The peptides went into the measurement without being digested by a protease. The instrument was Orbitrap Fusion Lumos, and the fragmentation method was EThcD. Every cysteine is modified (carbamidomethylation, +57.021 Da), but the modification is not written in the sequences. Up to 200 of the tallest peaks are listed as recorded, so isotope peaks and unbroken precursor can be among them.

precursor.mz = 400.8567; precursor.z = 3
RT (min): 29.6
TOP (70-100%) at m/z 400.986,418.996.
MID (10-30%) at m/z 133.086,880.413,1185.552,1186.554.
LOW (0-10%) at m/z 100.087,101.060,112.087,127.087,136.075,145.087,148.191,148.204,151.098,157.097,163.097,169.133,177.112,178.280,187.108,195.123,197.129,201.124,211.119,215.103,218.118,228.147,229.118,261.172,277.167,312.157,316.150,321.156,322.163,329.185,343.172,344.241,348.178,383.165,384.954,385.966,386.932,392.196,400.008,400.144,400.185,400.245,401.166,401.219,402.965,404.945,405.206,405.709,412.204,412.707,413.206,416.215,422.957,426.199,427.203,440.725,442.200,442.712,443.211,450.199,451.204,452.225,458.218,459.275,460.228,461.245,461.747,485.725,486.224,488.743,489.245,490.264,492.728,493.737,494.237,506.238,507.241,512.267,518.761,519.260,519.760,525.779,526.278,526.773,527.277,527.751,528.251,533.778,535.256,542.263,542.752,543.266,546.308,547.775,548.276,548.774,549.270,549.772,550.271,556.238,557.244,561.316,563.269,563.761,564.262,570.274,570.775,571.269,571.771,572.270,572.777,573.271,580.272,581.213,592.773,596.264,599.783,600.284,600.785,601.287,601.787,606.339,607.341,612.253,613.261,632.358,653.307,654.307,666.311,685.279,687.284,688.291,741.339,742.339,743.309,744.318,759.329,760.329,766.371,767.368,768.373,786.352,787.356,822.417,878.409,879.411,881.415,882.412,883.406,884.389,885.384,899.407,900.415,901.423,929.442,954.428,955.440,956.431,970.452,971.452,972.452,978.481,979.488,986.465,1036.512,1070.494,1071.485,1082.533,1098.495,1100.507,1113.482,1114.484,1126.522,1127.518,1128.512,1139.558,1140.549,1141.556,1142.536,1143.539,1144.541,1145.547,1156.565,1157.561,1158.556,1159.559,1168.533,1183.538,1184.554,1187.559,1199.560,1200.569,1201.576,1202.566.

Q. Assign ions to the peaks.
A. 112.087 is immonium R-NH3 | 136.075 is immonium Y | 187.108 is a2 | 215.103 is b2 | 321.156 is y2-NH3 | 322.163 is z2 | 452.225 is y3 | 458.218 is y6++ | 459.275 is c4 | 485.725 is z7++ | 486.224 is z7++ isotope | 493.737 is y7++ | 494.237 is y7++ isotope | 518.761 is c8++ | 519.260 is c8++ isotope | 519.760 is c8++ 2nd isotope | 535.256 is z8++ | 543.266 is y8++ | 600.785 is p++ | 601.287 is p++ isotope | 601.787 is p++ 2nd isotope | 606.339 is c5 | 607.341 is c5 isotope | 612.253 is y4 | 613.261 is y4 isotope | 743.309 is z5 | 744.318 is z5+H | 759.329 is y5 | 760.329 is y5 isotope | 766.371 is c6 | 767.368 is c6 isotope | 768.373 is c6 2nd isotope | 879.411 is c7-H | 880.413 is c7 | 881.415 is c7 isotope | 882.412 is c7 2nd isotope | 899.407 is z6 | 900.415 is z6+H | 901.423 is z6+H isotope | 970.452 is z7 | 971.452 is z7+H | 972.452 is z7+H isotope | 986.465 is y7 | 1036.512 is c8 | 1200.569 is p | 1201.576 is p isotope

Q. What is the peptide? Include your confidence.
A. DVARFCNRY, probability 99%

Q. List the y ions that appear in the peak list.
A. y3, y4, y5, y6, y7 and y8.

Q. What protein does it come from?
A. U5 small nuclear ribonucleoprotein 200 kDa helicase (SNRNP200, O75643), residues 2006 to 2014.